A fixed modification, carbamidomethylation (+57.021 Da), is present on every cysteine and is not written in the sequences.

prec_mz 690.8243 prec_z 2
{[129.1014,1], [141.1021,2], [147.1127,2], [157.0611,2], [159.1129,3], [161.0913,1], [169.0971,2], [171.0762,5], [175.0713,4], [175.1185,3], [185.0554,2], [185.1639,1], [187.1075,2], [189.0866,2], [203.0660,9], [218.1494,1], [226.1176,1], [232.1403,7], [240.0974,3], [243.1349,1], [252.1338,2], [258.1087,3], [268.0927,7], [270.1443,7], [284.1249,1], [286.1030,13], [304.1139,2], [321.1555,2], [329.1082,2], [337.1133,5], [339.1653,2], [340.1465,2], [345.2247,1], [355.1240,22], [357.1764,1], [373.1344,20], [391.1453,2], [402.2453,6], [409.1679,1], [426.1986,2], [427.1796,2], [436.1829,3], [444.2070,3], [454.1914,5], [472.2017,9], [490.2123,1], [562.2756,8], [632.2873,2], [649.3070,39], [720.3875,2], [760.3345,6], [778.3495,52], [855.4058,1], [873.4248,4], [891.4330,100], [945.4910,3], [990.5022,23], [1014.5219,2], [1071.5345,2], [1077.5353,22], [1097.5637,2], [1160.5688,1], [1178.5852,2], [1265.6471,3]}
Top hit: DSTSVLESCGLGR
Posterior probability: 99%
Molecular formula: C54H93N17O23S; Theoretical neutral mass: 1379.6351 Da; Share of listed intensity explained: 78%; Bonds covered: 11 of 12; Order not shown by the fragments: D1-S2
Fragment assignments: 891.4330 -> y8; 778.3495 -> y7; 649.3070 -> y6; 990.5022 -> y9; 1077.5353 -> y10; 373.1344 -> b4-H2O; 286.1030 -> b3-H2O; 472.2017 -> b5-H2O; 203.0660 -> b2; 562.2756 -> y5; 232.1403 -> y2; 402.2453 -> y4; 760.3345 -> y7-H2O; 171.0762 -> ST-H2O internal; 175.0713 -> a2; 873.4248 -> y8-H2O; 175.1185 -> y1; 159.1129 -> SV-CO internal; 1178.5852 -> y11; 169.0971 -> SV-H2O internal; 187.1075 -> SV internal; 189.0866 -> ST internal; 391.1453 -> b4; 304.1139 -> b3; 632.2873 -> y6-NH3; 185.0554 -> b2-H2O; 1160.5688 -> y11-H2O; 243.1349 -> LE internal; 345.2247 -> y3; 490.2123 -> b5; 161.0913 -> ST-CO internal

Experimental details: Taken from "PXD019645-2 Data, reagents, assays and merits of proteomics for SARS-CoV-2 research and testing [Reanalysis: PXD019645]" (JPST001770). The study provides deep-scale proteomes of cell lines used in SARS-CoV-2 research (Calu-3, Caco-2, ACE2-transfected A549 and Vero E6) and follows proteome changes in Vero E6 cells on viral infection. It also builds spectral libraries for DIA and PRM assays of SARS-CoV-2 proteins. Proteins were digested with trypsin. Mass spectrometer: Orbitrap Fusion Lumos.